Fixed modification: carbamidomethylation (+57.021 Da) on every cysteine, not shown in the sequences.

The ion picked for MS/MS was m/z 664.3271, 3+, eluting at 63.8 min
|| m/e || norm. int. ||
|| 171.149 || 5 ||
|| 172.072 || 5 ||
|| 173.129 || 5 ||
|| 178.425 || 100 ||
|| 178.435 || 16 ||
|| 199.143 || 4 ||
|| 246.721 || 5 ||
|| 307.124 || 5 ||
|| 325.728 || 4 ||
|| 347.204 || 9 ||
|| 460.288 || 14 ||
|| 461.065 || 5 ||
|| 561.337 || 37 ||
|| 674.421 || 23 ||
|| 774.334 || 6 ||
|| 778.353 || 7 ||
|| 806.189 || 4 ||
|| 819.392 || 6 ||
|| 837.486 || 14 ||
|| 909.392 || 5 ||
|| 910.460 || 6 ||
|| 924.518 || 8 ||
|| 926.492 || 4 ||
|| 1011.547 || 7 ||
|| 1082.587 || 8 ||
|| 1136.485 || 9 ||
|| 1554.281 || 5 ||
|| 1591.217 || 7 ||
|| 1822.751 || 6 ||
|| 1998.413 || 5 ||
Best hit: [Carbamyl]-QSNNKYMASSYLTLTAR [strong]
PTMs: carbamylation on the N-terminus
Calculated monoisotopic mass: 1989.9578 Da
Mass error: +0.8 ppm
Share of listed intensity explained: 44%
Backbone bonds with an ion: 10 of 16
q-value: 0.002
Measured neutral mass: 1989.959 Da
Peak annotations: 347.204 y3; 460.288 y4; 561.337 y5; 674.421 y6; 837.486 y7; 924.518 y8; 1011.547 y9; 1082.587 y10; 910.460 y16^2+; 172.072 b1; 778.353 b6; 909.392 b7; 1136.485 b10-H2O

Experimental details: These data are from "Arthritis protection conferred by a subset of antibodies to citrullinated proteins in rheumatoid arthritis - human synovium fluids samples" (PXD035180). The sample originates from Homo sapiens. Sample details: material: synovial fluid, immunoprecipitated; clinical group: rheumatoid arthritis. Proteins were subjected to digestion with trypsin. For these measurements the instrument was Orbitrap Fusion Lumos and fragmentation was done by HCD.